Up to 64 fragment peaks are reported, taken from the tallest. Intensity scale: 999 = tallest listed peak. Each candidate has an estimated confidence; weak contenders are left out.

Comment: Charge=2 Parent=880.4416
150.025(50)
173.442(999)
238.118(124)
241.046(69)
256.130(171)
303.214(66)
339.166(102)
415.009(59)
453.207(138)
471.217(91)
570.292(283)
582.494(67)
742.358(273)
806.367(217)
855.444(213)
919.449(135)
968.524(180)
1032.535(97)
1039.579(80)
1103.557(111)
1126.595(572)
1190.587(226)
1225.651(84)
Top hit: [Acetyl]-VNTNVSALIANNQM[Oxidation]GR 0.40; or something unlisted 0.60
Observed mass: 1758.869 Da
Assignments:
ion	m/z
b2-H2O	238.118
b2	256.130
b3-H2O	339.166
b4-H2O	453.207
b4	471.217
b5	570.292
y7-CH4SO	742.358
y7	806.367
y8-CH4SO	855.444
y8	919.449
y9	1032.535
y10	1103.557
y11-CH4SO	1126.595
y11	1190.587

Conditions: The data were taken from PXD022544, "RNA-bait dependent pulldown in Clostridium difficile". Taxonomy: Clostridioides difficile 630. The sample: strain: 630; material: cell lysate; extract: RNA-bait pull-down eluate (streptavidin beads). The protein sample was treated with trypsin for digestion. Measured on Orbitrap Fusion (HCD).